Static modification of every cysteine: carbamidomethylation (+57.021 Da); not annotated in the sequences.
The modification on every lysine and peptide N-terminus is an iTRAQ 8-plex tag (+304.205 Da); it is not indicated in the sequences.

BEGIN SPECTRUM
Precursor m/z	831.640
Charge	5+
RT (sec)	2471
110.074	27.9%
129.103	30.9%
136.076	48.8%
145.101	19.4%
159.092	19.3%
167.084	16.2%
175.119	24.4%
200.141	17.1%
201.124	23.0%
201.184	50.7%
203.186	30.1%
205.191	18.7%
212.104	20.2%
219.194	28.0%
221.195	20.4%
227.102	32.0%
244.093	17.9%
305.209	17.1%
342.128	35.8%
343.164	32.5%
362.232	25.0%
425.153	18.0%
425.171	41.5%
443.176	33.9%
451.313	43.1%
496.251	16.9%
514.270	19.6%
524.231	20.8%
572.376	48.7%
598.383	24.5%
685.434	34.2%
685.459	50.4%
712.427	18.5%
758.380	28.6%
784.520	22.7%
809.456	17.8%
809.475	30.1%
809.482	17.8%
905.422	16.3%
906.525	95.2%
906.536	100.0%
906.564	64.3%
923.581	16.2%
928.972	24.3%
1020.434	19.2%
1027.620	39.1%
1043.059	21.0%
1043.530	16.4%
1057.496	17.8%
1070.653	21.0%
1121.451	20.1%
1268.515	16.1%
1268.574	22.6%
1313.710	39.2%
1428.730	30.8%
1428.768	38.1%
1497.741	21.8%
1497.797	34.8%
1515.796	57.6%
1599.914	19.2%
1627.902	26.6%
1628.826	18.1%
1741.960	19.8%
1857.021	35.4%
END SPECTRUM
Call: KGEFAGDDSLLDLDPEDTVFYVGGVPPNFK
P(correct): 90%
Chemical formula: C169[13C]21H289N42[15N]3O58
Calculated mass: 4153.1664 Da
Matched intensity: 38%
Protein match: Laminin subunit alpha 4 (LAMA4, A0ABI7VX17)
Protein positions: 1046-1075
Neutral mass: 4153.164 Da
Stretches of unproven order: K1-E3, A5-D7, L13-D14, P15-T18, V19-V25
Ion assignments: 451.313 [y1], 598.383 [y2], 712.427 [y3], 809.482 [y4], 906.536 [y5], 1627.902 [y12], 923.581 [b3], 1070.653 [b4], 1313.710 [b7], 1428.768 [b8], 1515.796 [b9], 1741.960 [b11], 1857.021 [b12], 1043.059 [b14++], 906.564 [b3-NH3], 1497.797 [b9-H2O], 244.093 [internal AGD], 342.128 [internal DPE], 443.176 [internal PEDT], 136.076 [Imm-Y]

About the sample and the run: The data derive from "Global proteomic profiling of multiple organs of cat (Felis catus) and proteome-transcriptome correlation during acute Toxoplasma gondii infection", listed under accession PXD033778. Species of origin: Felis catus. Proteins were proteolysed with trypsin. Analysis was carried out on TripleTOF 5600.